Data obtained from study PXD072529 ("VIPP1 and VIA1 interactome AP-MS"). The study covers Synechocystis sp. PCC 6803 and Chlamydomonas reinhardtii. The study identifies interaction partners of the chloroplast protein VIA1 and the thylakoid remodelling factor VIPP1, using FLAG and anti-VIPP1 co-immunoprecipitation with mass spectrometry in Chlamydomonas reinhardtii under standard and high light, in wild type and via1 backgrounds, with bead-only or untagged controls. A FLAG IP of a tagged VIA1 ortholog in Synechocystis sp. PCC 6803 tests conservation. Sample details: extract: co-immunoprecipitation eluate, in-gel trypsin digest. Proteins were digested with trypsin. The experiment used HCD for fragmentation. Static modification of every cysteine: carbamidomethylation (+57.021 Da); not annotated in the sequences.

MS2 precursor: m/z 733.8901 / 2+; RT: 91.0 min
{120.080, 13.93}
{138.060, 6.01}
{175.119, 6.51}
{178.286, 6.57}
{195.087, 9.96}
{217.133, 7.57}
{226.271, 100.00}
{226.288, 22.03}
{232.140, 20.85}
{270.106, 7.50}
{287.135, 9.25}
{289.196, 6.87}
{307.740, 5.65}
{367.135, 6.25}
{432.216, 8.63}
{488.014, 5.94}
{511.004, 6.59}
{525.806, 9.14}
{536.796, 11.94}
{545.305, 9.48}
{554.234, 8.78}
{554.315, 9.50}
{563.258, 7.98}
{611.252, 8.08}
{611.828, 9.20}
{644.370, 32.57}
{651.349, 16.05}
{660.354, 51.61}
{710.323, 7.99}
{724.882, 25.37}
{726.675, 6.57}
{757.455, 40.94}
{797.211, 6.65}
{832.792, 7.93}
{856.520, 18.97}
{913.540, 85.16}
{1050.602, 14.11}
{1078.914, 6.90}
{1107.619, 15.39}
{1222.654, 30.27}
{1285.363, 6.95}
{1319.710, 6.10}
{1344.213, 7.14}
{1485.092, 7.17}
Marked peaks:
- 175.119: y1
- 232.140: y2
- 432.216: y4
- 545.305: y5
- 644.370: y6
- 757.455: y7
- 856.520: y8
- 913.540: y9
- 1050.602: y10
- 525.806: y10 2+
- 1107.619: y11
- 554.315: y11 2+
- 1222.654: y12
- 611.828: y12 2+
- 1319.710: y13
- 660.354: y13 2+
- 554.234: b5
- 611.252: b6
- 710.323: b7
- 651.349: y13-H2O 2+
- 217.133: a2
- 724.882: precursor-H2O 2+
- 195.087: internal GH
- 270.106: internal PDG
- 367.135: internal DGHG
- 563.258: internal PDGHGV
- 120.080: Imm-F
Best match: FPDGHGVIVLAEGR (99%)
Mods: none; Elemental formula: C66H103N19O19; Monoisotopic mass: 1465.7678 Da; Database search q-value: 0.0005; Peptide ends: one end was not made by the enzyme; Order not fixed by the main ion series: A11-E12